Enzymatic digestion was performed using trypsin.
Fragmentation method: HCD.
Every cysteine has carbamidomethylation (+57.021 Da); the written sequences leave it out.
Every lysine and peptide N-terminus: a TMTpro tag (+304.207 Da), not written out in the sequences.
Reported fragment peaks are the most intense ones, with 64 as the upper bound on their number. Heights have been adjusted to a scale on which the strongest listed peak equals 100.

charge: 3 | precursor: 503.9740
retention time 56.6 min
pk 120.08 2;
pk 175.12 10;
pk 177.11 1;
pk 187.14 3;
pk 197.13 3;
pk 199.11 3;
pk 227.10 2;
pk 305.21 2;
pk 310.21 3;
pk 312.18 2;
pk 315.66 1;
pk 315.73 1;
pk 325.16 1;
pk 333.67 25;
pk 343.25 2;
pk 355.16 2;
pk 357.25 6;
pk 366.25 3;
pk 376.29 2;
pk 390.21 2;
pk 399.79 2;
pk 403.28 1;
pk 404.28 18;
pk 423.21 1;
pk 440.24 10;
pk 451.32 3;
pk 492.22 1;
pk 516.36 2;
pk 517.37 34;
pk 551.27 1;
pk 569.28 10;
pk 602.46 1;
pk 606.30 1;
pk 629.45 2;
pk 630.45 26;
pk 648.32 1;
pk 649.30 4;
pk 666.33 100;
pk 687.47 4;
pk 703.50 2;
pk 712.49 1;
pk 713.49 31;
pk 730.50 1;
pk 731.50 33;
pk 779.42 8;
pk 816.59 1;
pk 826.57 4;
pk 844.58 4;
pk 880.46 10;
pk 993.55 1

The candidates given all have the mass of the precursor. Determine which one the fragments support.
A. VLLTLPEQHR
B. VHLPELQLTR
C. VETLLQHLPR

Chosen: A (VLLTLPEQHR).

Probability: 0.99
Annotation: y1 175.12 | int(PE-CO) 199.11 | int(PE) 227.10 | cleaved tag 305.21 | y2 312.18 | y5-NH3 2+ 325.16 | y5 2+ 333.67 | int(PEQ) 355.16 | a1 376.29 | y6 2+ 390.21 | b1 404.28 | y3-NH3 423.21 | y3 440.24 | int(PEQH) 492.22 | b2 517.37 | y4-H2O 551.27 | y4 569.28 | a3 602.46 | b3 630.45 | y5-H2O 648.32 | y5-NH3 649.30 | y5 666.33 | a4 703.50 | b4-H2O 713.49 | b4 731.50 | y6 779.42 | a5 816.59 | b5-H2O 826.57 | b5 844.58 | y7 880.46 | y8 993.55